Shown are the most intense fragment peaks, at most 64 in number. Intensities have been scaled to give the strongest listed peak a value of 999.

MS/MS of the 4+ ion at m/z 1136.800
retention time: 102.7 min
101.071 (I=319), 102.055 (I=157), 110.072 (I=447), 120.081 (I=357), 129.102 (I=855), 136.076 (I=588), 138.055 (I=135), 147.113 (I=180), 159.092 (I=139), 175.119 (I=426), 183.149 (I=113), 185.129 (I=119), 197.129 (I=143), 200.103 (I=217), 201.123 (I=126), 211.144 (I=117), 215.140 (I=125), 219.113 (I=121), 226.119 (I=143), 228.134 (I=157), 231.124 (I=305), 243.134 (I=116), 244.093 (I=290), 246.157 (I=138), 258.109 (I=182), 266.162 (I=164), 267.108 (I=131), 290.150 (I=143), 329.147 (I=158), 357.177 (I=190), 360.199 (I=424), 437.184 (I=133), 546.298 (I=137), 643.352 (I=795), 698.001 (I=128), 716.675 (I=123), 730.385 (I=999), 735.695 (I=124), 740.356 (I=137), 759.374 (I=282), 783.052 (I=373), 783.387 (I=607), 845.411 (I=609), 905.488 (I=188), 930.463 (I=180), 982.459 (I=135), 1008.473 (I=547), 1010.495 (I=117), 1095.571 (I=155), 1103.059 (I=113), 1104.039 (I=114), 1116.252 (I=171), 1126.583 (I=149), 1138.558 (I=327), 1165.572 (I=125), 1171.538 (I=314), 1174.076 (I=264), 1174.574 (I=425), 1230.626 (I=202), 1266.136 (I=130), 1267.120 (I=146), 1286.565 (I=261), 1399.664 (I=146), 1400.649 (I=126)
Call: KHEAFESDLAAHQDRVEQIAAIAQELNELDYYDSPSVNAR selected as M+1 (probable)
Modified residues: none
Formula: C196H300N56O69
Calculated monoisotopic mass: 4542.1688 Da
Share of listed intensity explained: 73%
Bonds covered: 18 of 39
Protein's organism: Homo sapiens
Order not shown by the fragments: K1-H2, E3-E17, Q24-L29, S36-V37
Peak annotations: 730.385 y_7, 643.352 y_6, 845.411 y_8, 783.387 b_21(3+) 13C, 136.076 imm Y, 1008.473 y_9, 110.072 imm H, 175.119 y_1, 1174.574 b_21(2+) 13C, 360.199 y_3, 783.052 b_21(3+), 120.081 imm F, 1138.558 b_20(2+), 101.071 imm Q, 1171.538 y_10, 244.093 internal QD, 759.374 b_20(3+), 1174.076 b_21(2+), 1286.565 y_11, 200.103 internal AQ, 1230.626 b_22(2+), 357.177 internal VEQ, 258.109 internal EQ, 266.162 b_2, 329.147 internal AQE, 102.055 imm E, 228.134 internal LN, 246.157 y_2, 546.298 y_5, 982.459 b_17(2+), 267.108 internal HE, 1266.136 b_23(2+), 698.001 b_18(3+), 215.140 internal EL-28, 1165.572 b_21-17(2+), 735.695 b_19(3+), 219.113 internal AF, 185.129 internal LA, 243.134 internal EL

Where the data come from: The sample material stems from Homo sapiens. Enzyme used for proteolysis: trypsin. MS2 fragmentation method: HCD.